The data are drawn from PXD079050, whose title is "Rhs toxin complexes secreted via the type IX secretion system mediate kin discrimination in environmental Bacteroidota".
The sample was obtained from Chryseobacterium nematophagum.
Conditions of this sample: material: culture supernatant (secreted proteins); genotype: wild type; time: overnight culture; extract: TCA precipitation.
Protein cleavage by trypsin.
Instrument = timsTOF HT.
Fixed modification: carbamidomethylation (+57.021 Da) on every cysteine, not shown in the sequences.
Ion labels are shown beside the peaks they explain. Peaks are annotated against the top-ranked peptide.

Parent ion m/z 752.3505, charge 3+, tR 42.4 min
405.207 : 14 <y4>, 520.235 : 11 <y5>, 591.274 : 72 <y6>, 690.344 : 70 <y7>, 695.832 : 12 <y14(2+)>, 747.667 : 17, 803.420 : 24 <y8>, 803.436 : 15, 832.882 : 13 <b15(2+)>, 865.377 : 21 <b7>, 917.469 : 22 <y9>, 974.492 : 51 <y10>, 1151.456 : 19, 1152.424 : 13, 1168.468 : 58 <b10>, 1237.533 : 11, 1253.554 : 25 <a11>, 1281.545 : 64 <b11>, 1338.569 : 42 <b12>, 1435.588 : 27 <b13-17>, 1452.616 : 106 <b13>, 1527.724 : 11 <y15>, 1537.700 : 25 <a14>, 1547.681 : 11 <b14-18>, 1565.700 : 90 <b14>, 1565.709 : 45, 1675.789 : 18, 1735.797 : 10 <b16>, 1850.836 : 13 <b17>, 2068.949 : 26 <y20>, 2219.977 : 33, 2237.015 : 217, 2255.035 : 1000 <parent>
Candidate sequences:
  WGAEHFHMGDIGNLVADNSGK	99%
Formula: C98H143N29O31S | Monoisotopic mass: 2254.0225 Da | Mass error: +3.2 ppm | Bond coverage: 11 of 20 | Source protein: Superoxide dismutase family protein (D1631_03185, A0A3M7TDQ3) | Neutral mass: 2254.030 Da